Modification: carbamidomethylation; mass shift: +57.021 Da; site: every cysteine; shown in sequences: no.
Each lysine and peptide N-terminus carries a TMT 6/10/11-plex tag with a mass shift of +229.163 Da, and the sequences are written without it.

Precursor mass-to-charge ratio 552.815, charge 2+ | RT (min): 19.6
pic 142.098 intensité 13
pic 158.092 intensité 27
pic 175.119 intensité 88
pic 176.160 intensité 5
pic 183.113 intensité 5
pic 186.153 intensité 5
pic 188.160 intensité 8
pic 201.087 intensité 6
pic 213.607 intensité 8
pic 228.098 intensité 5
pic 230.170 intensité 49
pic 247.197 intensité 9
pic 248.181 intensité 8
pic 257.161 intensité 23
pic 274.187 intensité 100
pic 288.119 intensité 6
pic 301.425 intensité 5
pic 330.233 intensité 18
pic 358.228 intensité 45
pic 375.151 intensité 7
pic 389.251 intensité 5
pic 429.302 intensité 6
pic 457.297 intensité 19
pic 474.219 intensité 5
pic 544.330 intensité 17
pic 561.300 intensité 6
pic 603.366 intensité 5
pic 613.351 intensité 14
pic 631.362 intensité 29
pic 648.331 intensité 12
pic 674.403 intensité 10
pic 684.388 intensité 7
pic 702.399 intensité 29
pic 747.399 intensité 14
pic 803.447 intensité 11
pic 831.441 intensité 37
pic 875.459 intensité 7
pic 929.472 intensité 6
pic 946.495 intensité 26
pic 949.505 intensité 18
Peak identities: y2 at 274.187, y1 at 175.119, cleaved tag at 230.170, b1 at 358.228, b6 at 831.441, b4 at 631.362, b5 at 702.399, y1-17 at 158.092, y2-17 at 257.161, b2 at 457.297, a1 at 330.233, b3 at 544.330, b4-18 at 613.351, y7 at 747.399, y6 at 648.331, a6 at 803.447, a5 at 674.403, int. SSAE at 375.151, b5-18 at 684.388, a2 at 429.302, int. AE at 201.087, y5 at 561.300, int. SAE at 288.119, a4 at 603.366
Leading candidate: QVSSAEVR (99%)
Mods: only the fixed ones
Formula: C43[13C]4H82N13[15N]O16
Monoisotopic mass: 1103.6138 Da
Intensity explained: 81%
Bonds covered: 7 of 7
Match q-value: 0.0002
Protein match: Phosphodiesterase (Pde8b, E9Q8J6)
Location: 114-121
Species: Mus musculus
Precursor neutral mass: 1103.615 Da
Order not shown by the fragments: none

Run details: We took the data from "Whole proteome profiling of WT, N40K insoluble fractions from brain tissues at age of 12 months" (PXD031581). The sample was obtained from Mus musculus. Sample details: run type: fraction series; material: hippocampus; time: 12 months of age; extract: RIPA-insoluble fraction (8 M urea, 2% SDS); tmt mix: wild type and N40K transgenic; fraction: 25. Protease for the digest: trypsin. Acquisition details: instrument Q Exactive HF, fragmentation HCD.